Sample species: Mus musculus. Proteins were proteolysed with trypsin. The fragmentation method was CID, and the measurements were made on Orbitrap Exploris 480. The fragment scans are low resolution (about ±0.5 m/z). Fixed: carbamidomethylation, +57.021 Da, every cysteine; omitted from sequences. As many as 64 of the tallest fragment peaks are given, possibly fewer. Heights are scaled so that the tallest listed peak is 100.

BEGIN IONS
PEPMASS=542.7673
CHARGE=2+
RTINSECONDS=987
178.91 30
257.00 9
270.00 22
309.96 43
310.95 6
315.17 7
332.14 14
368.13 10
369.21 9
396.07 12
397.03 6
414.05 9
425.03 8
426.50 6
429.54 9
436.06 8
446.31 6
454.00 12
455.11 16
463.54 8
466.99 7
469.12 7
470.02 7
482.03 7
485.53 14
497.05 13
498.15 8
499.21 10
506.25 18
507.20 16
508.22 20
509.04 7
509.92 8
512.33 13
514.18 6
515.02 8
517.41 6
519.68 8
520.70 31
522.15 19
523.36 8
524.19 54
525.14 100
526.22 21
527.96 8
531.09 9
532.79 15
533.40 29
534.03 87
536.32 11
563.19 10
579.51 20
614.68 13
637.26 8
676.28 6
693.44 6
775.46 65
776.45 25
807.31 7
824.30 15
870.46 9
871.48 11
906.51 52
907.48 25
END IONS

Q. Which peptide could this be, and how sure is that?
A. LTGHIGPVMC
Conf.: good, 90%
Runners-up: LTGHLGPVMC (speculative, 5%)

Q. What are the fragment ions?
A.
mz,ion
178.91,y1
309.96,y2
506.25,y4
522.15,b5
534.03,precursor-H2O 2+
563.19,y5
579.51,b6
775.46,b8
776.45,b8 isotope
870.46,y8
906.51,b9
907.48,b9 isotope

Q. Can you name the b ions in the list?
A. b5, b6, b8 and b9.

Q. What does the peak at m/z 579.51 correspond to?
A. m/z 579.51 is due to b6, that is, the first 6 residues (LTGHIG), charge 1+.